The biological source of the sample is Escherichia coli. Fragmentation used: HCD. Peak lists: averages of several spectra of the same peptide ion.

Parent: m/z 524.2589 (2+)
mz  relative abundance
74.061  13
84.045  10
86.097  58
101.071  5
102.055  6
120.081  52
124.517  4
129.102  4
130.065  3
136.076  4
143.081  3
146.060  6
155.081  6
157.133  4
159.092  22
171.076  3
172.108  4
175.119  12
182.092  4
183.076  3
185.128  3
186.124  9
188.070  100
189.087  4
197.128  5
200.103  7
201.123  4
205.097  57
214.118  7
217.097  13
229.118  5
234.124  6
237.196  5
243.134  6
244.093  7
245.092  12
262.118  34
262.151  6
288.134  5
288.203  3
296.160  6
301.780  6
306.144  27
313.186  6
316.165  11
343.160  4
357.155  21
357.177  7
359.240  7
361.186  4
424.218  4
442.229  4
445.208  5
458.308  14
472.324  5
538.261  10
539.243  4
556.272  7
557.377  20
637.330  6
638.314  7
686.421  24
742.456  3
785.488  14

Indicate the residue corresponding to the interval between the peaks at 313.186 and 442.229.
Spacing 129.043 -> glutamate (E), residue mass 129.043.

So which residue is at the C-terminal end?
Tryptophan, W.

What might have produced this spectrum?
QALENVSTW
Probability correct: 99%

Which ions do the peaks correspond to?
74.061 is immonium T; 84.045 is immonium E-H2O; 86.097 is immonium L/I; 101.071 is a1; 102.055 is immonium E; 159.092 is immonium W; 172.108 is a2; 182.092 is b2-H2O; 183.076 is b2-NH3; 200.103 is b2; 205.097 is y1; 288.134 is y2-H2O; 296.160 is b3-NH3; 306.144 is y2; 313.186 is b3; 343.160 is int(ENV); 357.177 is int(LEN); 424.218 is b4-H2O; 442.229 is b4; 538.261 is b5-H2O; 539.243 is b5-NH3; 556.272 is b5; 637.330 is b6-H2O; 638.314 is b6-NH3